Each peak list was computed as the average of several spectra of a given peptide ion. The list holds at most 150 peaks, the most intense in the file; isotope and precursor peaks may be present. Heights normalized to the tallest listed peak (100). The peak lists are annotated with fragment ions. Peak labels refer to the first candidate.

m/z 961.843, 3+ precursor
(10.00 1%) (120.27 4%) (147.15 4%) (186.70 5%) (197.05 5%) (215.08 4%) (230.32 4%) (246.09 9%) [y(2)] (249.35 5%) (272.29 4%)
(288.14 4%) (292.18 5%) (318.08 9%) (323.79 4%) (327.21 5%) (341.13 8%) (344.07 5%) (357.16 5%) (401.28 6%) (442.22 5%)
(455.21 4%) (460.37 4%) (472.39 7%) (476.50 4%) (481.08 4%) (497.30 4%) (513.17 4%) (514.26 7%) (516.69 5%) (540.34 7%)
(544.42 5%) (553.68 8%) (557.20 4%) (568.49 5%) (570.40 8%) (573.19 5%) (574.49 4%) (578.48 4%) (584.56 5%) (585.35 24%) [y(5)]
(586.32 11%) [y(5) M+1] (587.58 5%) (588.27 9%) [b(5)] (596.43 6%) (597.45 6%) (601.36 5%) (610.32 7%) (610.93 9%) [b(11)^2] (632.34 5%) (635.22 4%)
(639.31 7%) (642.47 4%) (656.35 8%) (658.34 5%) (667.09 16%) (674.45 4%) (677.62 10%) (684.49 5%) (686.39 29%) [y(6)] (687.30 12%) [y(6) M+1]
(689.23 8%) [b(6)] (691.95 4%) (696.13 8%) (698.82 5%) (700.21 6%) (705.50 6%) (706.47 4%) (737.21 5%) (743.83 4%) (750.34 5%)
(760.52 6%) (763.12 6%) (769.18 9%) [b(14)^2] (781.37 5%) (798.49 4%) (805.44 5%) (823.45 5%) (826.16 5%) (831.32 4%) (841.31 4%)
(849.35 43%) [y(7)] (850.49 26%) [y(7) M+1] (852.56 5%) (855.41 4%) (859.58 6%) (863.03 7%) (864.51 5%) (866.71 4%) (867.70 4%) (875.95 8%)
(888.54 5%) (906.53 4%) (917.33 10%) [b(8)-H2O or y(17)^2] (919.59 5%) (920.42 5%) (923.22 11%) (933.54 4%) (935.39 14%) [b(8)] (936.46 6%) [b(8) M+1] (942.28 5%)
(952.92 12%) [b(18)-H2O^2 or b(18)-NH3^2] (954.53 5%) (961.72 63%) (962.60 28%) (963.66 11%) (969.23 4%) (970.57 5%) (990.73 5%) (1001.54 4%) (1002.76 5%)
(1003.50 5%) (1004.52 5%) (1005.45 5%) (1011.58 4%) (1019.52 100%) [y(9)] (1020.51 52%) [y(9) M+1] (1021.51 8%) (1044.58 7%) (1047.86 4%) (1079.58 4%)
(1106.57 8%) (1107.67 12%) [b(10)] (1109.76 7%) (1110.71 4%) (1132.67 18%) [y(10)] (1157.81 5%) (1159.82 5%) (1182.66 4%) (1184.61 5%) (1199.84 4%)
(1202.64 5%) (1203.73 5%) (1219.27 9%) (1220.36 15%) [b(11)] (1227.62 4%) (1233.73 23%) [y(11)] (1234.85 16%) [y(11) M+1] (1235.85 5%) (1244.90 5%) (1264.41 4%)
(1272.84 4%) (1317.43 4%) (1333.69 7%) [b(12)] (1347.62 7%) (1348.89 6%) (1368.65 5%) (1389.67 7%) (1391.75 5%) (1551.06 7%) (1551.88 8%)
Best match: TETQQTFVN[Deamidated]GLLGFITLGIYTPLEAR - high, 99%
Modified residues: deamidation on N9; Elemental formula: C132H207N31O41; Intensity explained: 38%; Backbone bonds with an ion: 14 of 25; From protein: Prophage lipoprotein Bor homolog (borD, P77330); Residues: 67-92; Organism: Escherichia coli

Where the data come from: Sample origin: Escherichia coli. Ion dissociation was performed by HCD. Low-resolution MS/MS; allow 0.5 m/z on fragment masses.